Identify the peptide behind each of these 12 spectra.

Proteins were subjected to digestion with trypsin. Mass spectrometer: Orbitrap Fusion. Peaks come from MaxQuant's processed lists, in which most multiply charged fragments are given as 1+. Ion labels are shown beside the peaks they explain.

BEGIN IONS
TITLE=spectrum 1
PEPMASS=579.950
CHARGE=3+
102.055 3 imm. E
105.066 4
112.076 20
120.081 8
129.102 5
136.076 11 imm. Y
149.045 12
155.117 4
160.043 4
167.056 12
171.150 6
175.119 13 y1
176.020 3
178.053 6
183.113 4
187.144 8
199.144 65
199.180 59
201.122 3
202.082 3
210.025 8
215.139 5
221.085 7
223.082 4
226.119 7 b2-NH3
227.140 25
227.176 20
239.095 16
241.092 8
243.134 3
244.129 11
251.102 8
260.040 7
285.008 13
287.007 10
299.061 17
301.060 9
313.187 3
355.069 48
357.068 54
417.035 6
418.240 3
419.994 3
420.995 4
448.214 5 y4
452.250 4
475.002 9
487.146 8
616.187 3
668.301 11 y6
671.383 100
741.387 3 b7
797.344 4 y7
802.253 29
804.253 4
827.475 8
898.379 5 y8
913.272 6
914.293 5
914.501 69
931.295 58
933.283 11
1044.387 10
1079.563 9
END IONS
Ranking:
  KNIQEGAVTEGYSADR | 90%
Modified residues: none
Monoisotopic mass: 1736.8329 Da
Observed mass: 1736.828 Da

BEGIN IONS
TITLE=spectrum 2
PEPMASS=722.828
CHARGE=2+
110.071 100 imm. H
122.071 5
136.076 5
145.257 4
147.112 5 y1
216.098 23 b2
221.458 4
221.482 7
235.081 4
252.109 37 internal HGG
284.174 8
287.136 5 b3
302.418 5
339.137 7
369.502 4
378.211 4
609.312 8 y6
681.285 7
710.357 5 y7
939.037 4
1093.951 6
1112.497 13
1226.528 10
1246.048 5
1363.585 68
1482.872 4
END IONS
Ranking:
  TNASTEMTPHGGNK | 90%
Modified residues: none
Monoisotopic mass: 1443.6412 Da
Observed mass: 1443.641 Da

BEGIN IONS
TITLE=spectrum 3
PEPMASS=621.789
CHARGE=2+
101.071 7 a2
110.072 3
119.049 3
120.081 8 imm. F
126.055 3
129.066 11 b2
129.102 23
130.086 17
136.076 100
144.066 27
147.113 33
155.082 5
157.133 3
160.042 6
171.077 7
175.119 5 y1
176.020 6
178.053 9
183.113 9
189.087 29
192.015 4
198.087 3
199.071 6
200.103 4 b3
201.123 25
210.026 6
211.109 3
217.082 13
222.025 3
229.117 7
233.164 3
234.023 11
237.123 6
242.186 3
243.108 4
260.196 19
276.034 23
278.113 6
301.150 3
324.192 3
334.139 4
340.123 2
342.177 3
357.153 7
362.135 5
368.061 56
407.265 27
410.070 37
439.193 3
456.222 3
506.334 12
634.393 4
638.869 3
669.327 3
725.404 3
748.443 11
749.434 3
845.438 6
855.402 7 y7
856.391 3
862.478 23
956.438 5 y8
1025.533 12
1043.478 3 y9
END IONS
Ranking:
  GAASTGEEAFFR | 90%
Modified residues: none
Monoisotopic mass: 1241.5677 Da
Observed mass: 1241.563 Da

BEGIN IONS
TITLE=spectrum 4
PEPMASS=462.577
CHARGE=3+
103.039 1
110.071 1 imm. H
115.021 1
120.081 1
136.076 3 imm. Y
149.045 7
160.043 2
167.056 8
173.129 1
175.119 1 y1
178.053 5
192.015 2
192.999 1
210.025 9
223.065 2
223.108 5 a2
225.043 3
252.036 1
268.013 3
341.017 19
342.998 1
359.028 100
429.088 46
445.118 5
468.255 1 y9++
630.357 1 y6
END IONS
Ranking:
  SYSLPAHSLPSAR | 90%
Modified residues: none
Monoisotopic mass: 1384.7099 Da
Observed mass: 1384.709 Da

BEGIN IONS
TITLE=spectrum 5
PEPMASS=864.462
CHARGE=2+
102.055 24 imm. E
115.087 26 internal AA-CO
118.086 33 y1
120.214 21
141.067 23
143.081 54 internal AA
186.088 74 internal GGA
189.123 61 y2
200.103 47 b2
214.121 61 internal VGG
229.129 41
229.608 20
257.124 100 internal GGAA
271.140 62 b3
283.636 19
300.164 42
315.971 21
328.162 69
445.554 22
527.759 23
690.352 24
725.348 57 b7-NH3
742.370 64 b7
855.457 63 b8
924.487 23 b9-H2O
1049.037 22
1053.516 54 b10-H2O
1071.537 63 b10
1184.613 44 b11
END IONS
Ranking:
  QAAITQEISEIVGGAAAV | 90%
Modified residues: none
Monoisotopic mass: 1726.9101 Da
Observed mass: 1726.909 Da

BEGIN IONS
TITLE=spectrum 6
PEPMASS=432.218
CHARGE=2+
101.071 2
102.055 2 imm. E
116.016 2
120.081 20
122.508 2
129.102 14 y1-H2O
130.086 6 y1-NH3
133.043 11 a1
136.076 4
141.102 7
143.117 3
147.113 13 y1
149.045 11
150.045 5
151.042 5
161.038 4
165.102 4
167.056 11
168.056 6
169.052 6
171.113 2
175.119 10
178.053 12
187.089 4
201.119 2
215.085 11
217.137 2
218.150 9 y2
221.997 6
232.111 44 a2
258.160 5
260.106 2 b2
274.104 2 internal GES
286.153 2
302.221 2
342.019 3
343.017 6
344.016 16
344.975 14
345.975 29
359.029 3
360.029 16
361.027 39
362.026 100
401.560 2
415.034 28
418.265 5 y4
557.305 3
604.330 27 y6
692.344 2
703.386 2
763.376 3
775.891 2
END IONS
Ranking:
  C(cam)VGESLAK | 98%
Modified residues: carbamidomethylation on C1
Monoisotopic mass: 862.4219 Da
Observed mass: 862.421 Da

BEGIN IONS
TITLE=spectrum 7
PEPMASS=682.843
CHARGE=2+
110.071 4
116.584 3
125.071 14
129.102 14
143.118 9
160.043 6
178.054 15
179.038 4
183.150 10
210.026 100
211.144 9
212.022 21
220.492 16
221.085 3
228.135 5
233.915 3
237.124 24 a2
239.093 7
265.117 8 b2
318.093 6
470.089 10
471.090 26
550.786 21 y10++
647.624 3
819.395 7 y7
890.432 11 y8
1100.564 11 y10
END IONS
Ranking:
  TYPLASKDEQGR | 90%
Modified residues: none
Monoisotopic mass: 1363.6732 Da
Observed mass: 1363.671 Da

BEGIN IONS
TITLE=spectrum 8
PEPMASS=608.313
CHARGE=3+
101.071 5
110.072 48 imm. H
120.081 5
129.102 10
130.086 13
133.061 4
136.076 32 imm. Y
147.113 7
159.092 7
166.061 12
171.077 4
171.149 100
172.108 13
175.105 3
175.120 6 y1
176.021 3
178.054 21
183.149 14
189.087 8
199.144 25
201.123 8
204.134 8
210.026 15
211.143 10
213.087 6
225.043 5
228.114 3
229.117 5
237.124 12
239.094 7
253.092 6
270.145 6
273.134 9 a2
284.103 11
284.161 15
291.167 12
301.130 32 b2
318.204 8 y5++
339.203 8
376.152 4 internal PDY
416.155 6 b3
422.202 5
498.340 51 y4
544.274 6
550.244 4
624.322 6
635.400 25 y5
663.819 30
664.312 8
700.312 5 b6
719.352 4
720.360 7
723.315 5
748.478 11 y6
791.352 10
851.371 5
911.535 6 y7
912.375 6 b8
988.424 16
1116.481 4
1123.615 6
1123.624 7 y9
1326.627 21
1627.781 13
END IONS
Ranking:
  YHDLGNPDYLHPLLR | 99%
Modified residues: none
Monoisotopic mass: 1821.9162 Da
Observed mass: 1821.917 Da

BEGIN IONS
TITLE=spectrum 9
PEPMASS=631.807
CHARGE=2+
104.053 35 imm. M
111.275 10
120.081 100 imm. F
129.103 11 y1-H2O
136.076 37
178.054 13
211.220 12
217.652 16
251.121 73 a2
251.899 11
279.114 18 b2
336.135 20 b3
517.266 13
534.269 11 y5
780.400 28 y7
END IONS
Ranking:
  MFGFFVGQAMK | 90%
Modified residues: none
Monoisotopic mass: 1261.5988 Da
Observed mass: 1261.599 Da

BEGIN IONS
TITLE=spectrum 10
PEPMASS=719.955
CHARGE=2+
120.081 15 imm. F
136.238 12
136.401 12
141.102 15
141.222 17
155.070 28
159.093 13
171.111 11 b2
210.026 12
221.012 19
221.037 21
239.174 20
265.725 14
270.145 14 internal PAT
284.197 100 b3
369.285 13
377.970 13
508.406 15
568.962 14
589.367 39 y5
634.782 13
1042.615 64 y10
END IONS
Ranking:
  IGLIPATIAPFVVK | 90%
Modified residues: none
Monoisotopic mass: 1437.8959 Da
Observed mass: 1437.895 Da

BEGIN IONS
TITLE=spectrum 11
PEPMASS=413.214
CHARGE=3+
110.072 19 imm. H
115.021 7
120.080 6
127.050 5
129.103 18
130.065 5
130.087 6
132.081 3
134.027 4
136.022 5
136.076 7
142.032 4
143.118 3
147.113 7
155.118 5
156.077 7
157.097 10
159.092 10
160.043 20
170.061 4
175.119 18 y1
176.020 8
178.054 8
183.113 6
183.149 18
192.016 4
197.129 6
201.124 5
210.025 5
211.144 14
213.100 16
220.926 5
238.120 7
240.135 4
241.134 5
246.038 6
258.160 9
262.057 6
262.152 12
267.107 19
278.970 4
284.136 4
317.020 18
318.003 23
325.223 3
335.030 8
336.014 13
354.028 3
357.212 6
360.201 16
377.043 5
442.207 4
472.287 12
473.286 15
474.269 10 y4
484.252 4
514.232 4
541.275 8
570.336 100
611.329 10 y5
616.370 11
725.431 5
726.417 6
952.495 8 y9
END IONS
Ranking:
  GDIGGINHGLER | 90%
Modified residues: none
Monoisotopic mass: 1236.6211 Da
Observed mass: 1236.620 Da

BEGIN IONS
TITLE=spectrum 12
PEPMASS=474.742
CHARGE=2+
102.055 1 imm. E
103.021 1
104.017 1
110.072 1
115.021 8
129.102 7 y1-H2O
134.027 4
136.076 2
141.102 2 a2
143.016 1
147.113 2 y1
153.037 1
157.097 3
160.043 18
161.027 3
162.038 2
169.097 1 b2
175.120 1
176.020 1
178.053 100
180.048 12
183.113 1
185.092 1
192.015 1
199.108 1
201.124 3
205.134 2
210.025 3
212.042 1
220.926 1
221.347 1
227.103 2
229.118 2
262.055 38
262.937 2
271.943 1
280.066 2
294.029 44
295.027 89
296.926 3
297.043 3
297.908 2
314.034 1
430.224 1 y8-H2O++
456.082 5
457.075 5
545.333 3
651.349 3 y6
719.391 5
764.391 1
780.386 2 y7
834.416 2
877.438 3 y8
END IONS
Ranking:
  APETAANFK | 90%
Modified residues: none
Monoisotopic mass: 947.4712 Da
Observed mass: 947.469 Da